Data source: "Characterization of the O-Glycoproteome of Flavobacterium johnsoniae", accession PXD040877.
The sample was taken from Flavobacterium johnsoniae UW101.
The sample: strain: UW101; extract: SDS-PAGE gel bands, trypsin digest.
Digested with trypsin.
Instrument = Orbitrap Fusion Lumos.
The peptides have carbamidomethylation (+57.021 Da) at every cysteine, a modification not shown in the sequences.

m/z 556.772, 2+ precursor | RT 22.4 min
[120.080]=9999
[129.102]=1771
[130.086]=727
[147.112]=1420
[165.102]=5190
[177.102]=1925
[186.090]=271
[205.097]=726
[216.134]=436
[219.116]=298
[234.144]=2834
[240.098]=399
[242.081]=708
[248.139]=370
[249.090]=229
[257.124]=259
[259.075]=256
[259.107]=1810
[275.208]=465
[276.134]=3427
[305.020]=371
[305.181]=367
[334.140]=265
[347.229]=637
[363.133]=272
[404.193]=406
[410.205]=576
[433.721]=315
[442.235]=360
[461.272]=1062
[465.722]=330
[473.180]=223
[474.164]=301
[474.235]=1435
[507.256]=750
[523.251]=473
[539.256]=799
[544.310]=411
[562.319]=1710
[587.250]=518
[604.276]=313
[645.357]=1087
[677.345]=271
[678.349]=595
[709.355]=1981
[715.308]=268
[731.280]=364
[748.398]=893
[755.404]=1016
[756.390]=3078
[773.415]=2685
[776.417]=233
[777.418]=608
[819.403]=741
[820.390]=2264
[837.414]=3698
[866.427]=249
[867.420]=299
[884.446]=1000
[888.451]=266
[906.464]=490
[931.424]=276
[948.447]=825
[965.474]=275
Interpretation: FQQM(ox)TNLSK (0.99)
Modifications: oxidation on M4
Chemical formula: C47H77N13O16S
Calculated monoisotopic mass: 1111.5332 Da
Share of listed intensity explained: 63%
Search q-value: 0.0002
Protein's organism: Flavobacterium johnsoniae
Neutral mass: 1111.529 Da
Peak labels: y1 at 147.112, y2 at 234.144, y3 at 347.229, y4 at 461.272, y5 at 562.319, y6 at 709.355, y7 at 837.414, y8 at 965.474, b2 at 276.134, b3 at 404.193, y1-H2O at 129.102, y1-NH3 at 130.086, y2-H2O at 216.134, y5-H2O at 544.310, y6-CH4SO at 645.357, y7-CH4SO at 773.415, y7-H2O at 819.403, y7-NH3 at 820.390, y7-H2O++ at 410.205, y8-NH3 at 948.447, y8-H2O++ at 474.235, b2-NH3 at 259.107, a2 at 248.139, internal-M(ox)T at 249.090, internal-QQ at 257.124, internal-M(ox)TN at 363.133, Imm-F at 120.080
Likely co-fragmented peptide: GFEVDKETGK/2 at m/z 555.28, with b2 at 205.097, y3 at 305.181, b3 at 334.140, y6 at 677.345, y7 at 776.417